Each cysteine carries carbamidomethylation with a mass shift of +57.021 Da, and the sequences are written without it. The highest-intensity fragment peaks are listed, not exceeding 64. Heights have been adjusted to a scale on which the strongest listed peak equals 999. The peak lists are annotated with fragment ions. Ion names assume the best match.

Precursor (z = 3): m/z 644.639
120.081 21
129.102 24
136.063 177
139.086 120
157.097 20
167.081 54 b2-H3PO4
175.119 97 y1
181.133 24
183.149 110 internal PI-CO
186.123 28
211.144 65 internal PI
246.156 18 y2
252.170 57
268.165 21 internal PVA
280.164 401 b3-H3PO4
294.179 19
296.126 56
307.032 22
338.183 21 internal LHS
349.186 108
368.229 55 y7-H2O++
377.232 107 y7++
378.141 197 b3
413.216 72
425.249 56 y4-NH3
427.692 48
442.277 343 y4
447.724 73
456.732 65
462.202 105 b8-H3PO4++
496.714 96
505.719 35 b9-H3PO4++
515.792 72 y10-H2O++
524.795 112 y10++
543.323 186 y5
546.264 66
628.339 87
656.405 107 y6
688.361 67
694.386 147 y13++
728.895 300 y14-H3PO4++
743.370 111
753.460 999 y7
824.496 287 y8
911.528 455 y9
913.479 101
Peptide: S[Phospho]PIS[Phospho]PELHSAPLTPVAR
Certainty: high, 99%
Alternative assignments: n/a
Modified residues: phosphorylation on S1 and phosphorylation on S4
Formula: C79H132N22O30P2
Theoretical neutral mass: 1930.8955 Da
Cleavages seen: 11 of 16
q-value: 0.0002
Species: Homo sapiens
Neutral mass: 1930.895 Da

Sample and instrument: In terms of species, the sample is from Homo sapiens. Sample conditions: material: cancer cell line. The digest was prepared with trypsin. MS/MS acquired on Q Exactive Plus.